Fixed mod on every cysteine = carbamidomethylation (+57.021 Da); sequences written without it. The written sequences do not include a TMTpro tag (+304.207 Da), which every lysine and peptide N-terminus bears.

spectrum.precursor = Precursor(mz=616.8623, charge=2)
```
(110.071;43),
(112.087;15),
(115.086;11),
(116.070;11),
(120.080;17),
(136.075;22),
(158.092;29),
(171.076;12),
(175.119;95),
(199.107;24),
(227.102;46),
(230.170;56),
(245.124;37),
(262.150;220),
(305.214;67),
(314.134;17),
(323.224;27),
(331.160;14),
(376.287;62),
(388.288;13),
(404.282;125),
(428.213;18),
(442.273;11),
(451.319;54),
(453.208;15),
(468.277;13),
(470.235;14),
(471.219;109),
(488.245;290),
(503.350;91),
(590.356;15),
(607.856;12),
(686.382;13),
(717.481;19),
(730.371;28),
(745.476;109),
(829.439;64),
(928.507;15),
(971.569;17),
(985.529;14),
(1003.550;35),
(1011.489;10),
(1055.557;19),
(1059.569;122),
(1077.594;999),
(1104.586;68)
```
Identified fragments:
mz,ion
175.119,y1
262.150,y2
488.245,y4
730.371,y6
829.439,y7
404.282,b1
503.350,b2
745.476,b4
971.569,b6
158.092,y1-NH3
245.124,y2-NH3
470.235,y4-H2O
471.219,y4-NH3
376.287,a1
717.481,a4
607.856,precursor-H2O^2
199.107,int. EP-CO
227.102,int. EP
314.134,int. PES
112.087,immonium R-NH3
305.214,whole tag
Assignment: VVLEPESR
How sure: 95%
Not ruled out: -
Modifications: only the fixed ones | Formula: C48[13C]7H94N12[15N]2O17 | Share of listed intensity explained: 47% | Backbone bonds with an ion: 5 of 7 | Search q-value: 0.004 | Protein: RNA-binding protein 27 (Rbm27, Q5SFM8) | Location: 554-561 | Observed mass: 1231.710 Da | Residues whose order the peaks leave open: L3-E4, P5-E6

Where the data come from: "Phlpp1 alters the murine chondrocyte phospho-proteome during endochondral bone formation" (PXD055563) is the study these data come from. The material is from Mus musculus. Protein digestion was performed with trypsin. The spectra were recorded on Orbitrap Fusion Lumos.